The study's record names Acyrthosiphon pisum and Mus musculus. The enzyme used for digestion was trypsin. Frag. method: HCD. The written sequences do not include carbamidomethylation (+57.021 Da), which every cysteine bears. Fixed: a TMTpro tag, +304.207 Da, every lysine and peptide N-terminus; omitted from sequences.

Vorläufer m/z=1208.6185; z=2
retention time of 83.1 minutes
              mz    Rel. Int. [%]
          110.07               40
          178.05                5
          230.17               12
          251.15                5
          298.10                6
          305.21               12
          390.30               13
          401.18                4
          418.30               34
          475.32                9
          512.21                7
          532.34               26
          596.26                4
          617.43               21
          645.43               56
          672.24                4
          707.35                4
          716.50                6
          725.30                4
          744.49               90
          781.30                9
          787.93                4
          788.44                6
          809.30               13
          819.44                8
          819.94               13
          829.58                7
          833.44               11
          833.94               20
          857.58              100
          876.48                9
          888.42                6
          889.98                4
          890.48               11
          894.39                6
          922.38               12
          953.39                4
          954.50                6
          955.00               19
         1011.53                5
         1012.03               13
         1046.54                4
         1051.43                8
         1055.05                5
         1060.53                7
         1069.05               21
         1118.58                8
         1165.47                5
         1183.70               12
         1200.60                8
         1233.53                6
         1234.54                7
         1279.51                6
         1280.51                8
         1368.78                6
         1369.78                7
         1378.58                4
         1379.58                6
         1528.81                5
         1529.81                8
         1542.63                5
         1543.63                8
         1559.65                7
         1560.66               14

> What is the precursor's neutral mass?
By the relation M = (m/z − 1.00728) × 2, M is 2415.222 Da.

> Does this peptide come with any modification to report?
No, none.

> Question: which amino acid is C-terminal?
Y, tyrosine.

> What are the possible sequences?
LGGIVLPNDGQCHLENNVY
Estimated confidence: very high

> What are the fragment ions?
888.42 (y7); 1233.53 (y10); 1559.65 (y13); 418.30 (b1); 475.32 (b2); 532.34 (b3); 645.43 (b4); 744.49 (b5); 857.58 (b6); 1183.70 (b9); 1368.78 (b11); 1528.81 (b12); 833.44 (b13²⁺); 889.98 (b14²⁺); 954.50 (b15²⁺); 1011.53 (b16²⁺); 1542.63 (y13-NH3); 390.30 (a1); 617.43 (a4); 716.50 (a5); 829.58 (a6); 251.15 (internal-HL); 298.10 (internal-CH); 512.21 (internal-PNDGQ); 672.24 (internal-PNDGQC); 110.07 (immonium H); 305.21 (whole tag); 833.94 (b13²⁺+i); 1234.54 (y10+i); 1369.78 (b11+i); 1529.81 (b12+i); 1543.63 (y13-NH3+i)

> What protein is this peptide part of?
Integrin beta-1 (Itgb1, P09055, Mus musculus), residues 290 to 308.

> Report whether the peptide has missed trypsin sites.
None present.

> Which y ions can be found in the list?
y7, y10 and y13.

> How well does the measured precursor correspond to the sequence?
The calculated m/z comes out at 1208.6161, for an error of +1.9 ppm.